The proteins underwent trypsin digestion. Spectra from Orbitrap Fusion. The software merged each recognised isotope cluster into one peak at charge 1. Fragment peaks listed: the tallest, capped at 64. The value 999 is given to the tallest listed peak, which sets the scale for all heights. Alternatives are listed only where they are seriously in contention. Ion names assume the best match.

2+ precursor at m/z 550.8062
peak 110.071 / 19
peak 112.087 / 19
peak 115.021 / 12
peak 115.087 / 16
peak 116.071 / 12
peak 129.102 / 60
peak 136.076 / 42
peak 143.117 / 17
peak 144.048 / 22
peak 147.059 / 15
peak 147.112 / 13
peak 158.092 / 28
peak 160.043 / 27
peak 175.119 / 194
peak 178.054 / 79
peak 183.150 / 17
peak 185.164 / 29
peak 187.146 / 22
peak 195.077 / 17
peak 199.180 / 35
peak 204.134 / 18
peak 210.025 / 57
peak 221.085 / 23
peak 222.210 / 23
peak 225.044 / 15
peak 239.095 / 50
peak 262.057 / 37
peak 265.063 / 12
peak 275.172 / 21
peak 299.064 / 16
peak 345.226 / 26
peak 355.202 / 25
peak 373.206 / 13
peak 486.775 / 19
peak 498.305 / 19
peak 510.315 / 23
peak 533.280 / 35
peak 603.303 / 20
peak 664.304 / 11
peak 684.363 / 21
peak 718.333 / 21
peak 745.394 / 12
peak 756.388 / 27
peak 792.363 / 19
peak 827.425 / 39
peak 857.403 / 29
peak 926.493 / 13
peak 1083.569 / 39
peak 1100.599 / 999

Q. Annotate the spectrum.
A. 112.087 [imm(R-NH3)], 158.092 [y1-NH3], 175.119 [y1], 199.180 [a2], 345.226 [y3], 498.305 [b4], 603.303 [y5], 718.333 [y6], 756.388 [b6], 827.425 [b7], 857.403 [y7-NH3], 926.493 [b8], 1100.599 [precursor]

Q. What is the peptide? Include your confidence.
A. {"LIRDEEAVR": "99%"}

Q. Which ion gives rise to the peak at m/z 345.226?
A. The ion observed at m/z 345.226 is y3. It represents the last 3 residues (AVR), charge 1+.